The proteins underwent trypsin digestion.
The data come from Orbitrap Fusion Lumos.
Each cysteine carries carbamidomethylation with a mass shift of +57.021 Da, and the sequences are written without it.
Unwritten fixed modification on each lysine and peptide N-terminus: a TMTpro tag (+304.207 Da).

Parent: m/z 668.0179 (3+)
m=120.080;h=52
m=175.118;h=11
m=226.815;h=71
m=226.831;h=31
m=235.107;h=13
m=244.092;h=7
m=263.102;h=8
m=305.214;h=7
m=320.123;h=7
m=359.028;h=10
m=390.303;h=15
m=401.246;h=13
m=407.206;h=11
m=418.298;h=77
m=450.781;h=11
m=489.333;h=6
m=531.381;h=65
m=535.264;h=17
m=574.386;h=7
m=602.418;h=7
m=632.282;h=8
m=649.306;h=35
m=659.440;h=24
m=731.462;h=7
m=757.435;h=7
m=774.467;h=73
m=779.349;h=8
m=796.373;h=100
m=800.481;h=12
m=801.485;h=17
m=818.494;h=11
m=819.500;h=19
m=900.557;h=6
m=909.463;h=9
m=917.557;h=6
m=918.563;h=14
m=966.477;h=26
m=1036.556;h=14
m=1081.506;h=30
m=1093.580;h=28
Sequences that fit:
#1 LIQDFDGIFNQTMR, high
Elemental formula: C83[13C]7H141N21[15N]2O26S
Mass error: +0.2 ppm
Bond coverage: 12 of 13
Measured neutral mass: 2001.032 Da
Stretches of unproven order: T12-M13
Ion assignments: 796.373 [y6]; 418.298 [b1]; 774.467 [b4]; 531.381 [b2]; 120.080 [immonium F]; 649.306 [y5]; 1081.506 [y9]; 1093.580 [b7]; 966.477 [y8]; 659.440 [b3]; 535.264 [y4]; 390.303 [a1]; 1036.556 [b6]; 235.107 [int. DF-CO]; 407.206 [y3]; 175.118 [y1]; 909.463 [y7]; 263.102 [int. DF]; 779.349 [y6-NH3]; 632.282 [y5-NH3]; 320.123 [int. FDG]; 244.092 [int. QD]; 305.214 [cleaved tag]; 757.435 [b4-NH3]